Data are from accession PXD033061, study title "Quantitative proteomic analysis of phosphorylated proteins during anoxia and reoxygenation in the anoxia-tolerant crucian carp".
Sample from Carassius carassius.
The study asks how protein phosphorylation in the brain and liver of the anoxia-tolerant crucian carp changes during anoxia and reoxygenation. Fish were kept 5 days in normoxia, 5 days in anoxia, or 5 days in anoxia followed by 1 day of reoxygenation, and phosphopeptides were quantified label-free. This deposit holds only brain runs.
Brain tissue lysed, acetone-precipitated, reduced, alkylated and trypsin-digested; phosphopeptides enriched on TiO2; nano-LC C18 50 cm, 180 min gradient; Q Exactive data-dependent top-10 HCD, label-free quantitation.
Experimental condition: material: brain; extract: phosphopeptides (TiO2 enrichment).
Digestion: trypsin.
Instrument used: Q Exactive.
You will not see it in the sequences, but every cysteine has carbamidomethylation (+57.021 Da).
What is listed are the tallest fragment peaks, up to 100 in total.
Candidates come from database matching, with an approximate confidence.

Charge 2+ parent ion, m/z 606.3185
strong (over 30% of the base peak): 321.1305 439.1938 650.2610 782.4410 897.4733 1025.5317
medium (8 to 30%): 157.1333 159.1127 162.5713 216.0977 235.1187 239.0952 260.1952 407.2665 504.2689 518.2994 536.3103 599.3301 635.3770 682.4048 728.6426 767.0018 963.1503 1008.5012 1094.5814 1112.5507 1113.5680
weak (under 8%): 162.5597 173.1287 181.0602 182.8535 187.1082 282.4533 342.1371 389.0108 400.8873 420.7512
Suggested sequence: VSQDFVEFLK
Assignment confidence: 99%
Monoisotopic mass: 1210.6234 Da | Error: -0.8 ppm | Share of listed intensity explained: 43% | Backbone bonds with an ion: 7 of 9 | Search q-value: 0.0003 | Precursor neutral mass: 1210.622 Da | Stretches of unproven order: V1-S2, L9-K10
Matched peaks: a2+ at 159.1127, b2+ at 187.1082, internal SQ at 216.0977, y2+ at 260.1952, y3+ at 407.2665, y8-H2O++ at 504.2689, y4-H2O+ at 518.2994, y4+ at 536.3103, y5+ at 635.3770, y6+ at 782.4410, y7+ at 897.4733, y8-NH3+ at 1008.5012, y8+ at 1025.5317